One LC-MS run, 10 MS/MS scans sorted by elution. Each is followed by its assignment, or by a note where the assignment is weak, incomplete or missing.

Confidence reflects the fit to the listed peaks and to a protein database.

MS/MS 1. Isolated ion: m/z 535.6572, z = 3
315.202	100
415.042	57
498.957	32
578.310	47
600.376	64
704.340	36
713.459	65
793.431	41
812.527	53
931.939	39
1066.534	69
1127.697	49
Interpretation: HIQAGASKVIITAPAK (0.90)
Molecular formula: C72H125N21O20
Precursor mass error: +5.5 ppm
Annotation:
* 315.202 = y3
* 578.310 = b6
* 600.376 = y6
* 713.459 = y7
* 793.431 = b8
* 812.527 = y8

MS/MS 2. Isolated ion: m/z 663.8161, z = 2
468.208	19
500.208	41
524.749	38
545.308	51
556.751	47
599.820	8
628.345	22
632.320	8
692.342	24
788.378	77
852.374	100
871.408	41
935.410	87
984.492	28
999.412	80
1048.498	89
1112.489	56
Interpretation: TLLM[Oxidation]C[Carbamidomethyl]M[Oxidation]GEALR (0.99)
Molecular formula: C53H95N15O18S3
Precursor mass error: +2.6 ppm
Annotation:
* 468.208 = y8-CH4SO²⁺
* 500.208 = y8²⁺
* 524.749 = y9-CH4SO²⁺
* 545.308 = y5
* 556.751 = y9²⁺
* 628.345 = y6-CH4SO
* 692.342 = y6
* 788.378 = y7-CH4SO
* 852.374 = y7
* 935.410 = y8-CH4SO
* 999.412 = y8
* 1048.498 = y9-CH4SO
* 1112.489 = y9

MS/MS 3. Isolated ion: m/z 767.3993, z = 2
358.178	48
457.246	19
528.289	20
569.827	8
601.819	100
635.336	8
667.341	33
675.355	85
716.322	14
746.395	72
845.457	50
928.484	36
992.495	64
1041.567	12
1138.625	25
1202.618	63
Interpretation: ISMPIM[Oxidation]VAPTAMQK (0.90)
Molecular formula: C66H116N16O19S3
Precursor mass error: +4.9 ppm
Annotation:
* 358.178 = internal PIM[Oxidation]
* 528.289 = internal PIM[Oxidation]VA
* 601.819 = y11²⁺
* 667.341 = y12²⁺
* 675.355 = y6
* 746.395 = y7
* 845.457 = y8
* 992.495 = y9
* 1202.618 = y11

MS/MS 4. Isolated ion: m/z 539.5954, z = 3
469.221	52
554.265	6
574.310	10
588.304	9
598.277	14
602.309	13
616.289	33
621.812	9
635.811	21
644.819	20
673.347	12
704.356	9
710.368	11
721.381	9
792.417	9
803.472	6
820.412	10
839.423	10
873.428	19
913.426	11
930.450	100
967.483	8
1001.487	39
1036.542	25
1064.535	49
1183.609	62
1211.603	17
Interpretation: no reliable match

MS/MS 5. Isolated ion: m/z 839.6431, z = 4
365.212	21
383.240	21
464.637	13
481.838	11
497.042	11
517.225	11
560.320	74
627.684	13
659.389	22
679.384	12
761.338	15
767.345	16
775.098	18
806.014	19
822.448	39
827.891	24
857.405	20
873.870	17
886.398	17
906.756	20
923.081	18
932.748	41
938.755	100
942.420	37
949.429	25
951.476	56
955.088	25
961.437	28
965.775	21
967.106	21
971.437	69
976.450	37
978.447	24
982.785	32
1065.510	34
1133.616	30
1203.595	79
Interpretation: unidentified

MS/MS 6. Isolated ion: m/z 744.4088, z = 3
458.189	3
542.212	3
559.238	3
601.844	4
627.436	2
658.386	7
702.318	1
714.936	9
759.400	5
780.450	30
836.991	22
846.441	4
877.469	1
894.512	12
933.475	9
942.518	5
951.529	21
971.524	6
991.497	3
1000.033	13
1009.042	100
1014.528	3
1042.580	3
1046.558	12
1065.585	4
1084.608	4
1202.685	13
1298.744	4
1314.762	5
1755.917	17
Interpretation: none found

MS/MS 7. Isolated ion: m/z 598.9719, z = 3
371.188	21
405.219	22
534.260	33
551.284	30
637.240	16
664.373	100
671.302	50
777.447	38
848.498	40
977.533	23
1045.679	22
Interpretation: NLNEAEFEALLQEFK (0.90)
Molecular formula: C81H123N19O27
Precursor mass error: +5.7 ppm
Species: Arabidopsis thaliana
Annotation:
* 405.219 = y3-H2O
* 534.260 = y4-NH3
* 551.284 = y4
* 664.373 = y5
* 671.302 = b6
* 777.447 = y6
* 848.498 = y7
* 977.533 = y8

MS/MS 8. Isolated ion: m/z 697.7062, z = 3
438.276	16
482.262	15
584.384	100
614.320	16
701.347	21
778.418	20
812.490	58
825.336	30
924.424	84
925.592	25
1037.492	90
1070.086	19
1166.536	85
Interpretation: DGSEALHDVLELDLPNLLK (0.90)
Molecular formula: C92H151N23O32
Precursor mass error: +3.4 ppm
Species: Arabidopsis thaliana
Annotation:
* 438.276 = internal LPNL
* 584.384 = y5
* 812.490 = y7
* 825.336 = b8
* 924.424 = b9
* 1037.492 = b10
* 1166.536 = b11

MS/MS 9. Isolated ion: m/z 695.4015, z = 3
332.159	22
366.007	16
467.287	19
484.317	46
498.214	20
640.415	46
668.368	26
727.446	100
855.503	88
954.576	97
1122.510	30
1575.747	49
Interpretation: TMVITDLAATLVQSGVPVIR (0.90)
Molecular formula: C92H162N24O28S
Precursor mass error: +5.5 ppm
Annotation:
* 332.159 = b3
* 484.317 = y4
* 640.415 = y6
* 727.446 = y7
* 855.503 = y8
* 954.576 = y9

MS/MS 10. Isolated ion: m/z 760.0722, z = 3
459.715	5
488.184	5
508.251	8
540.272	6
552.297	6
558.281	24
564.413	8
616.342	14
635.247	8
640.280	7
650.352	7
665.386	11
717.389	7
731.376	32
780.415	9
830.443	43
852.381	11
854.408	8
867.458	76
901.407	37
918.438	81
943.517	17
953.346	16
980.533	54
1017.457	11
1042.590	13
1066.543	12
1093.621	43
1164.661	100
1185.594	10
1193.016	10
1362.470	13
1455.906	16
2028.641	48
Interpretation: VALFNSDGNPVAILSDIEIYK (0.90)
Molecular formula: C104H164N24O33
Precursor mass error: +2.4 ppm
Species: Arabidopsis thaliana
Annotation:
* 552.297 = y4
* 665.386 = y5
* 780.415 = y6
* 867.458 = y7
* 901.407 = b9-NH3
* 918.438 = b9
* 980.533 = y8
* 1093.621 = y9
* 1164.661 = y10
* 1185.594 = b12

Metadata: Species sampled: Arabidopsis thaliana. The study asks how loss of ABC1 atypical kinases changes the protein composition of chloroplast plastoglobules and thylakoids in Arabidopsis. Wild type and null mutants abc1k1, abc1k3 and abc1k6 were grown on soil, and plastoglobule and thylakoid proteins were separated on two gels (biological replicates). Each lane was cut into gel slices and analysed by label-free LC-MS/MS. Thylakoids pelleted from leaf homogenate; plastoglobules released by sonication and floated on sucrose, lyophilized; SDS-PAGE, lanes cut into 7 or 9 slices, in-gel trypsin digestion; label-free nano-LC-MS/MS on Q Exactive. Sample conditions: strain: Col-0; time: 2.5 weeks growth; medium: soil, 16 hour photoperiod. Digestion enzyme: trypsin. MS instrument: Q Exactive.